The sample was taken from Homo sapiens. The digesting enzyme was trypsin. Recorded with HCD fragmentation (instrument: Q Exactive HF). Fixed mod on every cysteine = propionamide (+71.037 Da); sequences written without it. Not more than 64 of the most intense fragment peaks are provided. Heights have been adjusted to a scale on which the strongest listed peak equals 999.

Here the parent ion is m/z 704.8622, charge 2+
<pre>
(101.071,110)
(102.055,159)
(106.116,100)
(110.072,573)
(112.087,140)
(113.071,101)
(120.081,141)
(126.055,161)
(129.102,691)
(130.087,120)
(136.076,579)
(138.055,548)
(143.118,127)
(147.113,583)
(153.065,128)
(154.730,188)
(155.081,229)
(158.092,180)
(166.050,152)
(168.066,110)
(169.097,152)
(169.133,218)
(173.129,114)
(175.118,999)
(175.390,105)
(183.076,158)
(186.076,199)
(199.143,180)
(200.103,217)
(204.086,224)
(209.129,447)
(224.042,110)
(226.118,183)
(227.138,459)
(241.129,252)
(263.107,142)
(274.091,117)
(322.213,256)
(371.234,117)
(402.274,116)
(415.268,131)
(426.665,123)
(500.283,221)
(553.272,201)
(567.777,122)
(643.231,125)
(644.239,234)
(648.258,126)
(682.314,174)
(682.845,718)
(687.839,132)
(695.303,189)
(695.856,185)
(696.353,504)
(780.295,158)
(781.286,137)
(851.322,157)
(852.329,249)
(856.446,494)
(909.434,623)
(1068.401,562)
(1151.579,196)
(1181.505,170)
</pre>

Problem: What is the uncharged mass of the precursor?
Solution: 1407.710 Da, calculated as (m/z − 1.00728) × 2.

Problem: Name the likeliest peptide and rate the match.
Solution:
#1 TRLENLEQYSR: 0.99

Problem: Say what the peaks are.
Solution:
175.118 y1
909.434 y7
136.076 imm(Y)
696.353 precursor-NH3²⁺
856.446 b7
241.129 b2-NH3
500.283 b4
553.272 y4
1151.579 y9
695.856 precursor-H2O²⁺
158.092 y1-NH3
682.314 y5
102.055 imm(E)
112.087 imm(R-NH3)
567.777 y9-NH3²⁺
371.234 b3
101.071 imm(Q)

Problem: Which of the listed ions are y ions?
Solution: y1, y4, y5, y7 and y9.

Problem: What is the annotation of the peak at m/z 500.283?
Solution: m/z 500.283 is b4: the first 4 residues (TRLE), charge 1+.

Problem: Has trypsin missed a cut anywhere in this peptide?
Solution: 1 missed, following R2.

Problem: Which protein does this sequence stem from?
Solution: Neuronal pentraxin-1 (NPTX1, Q15818), residues 142 to 152.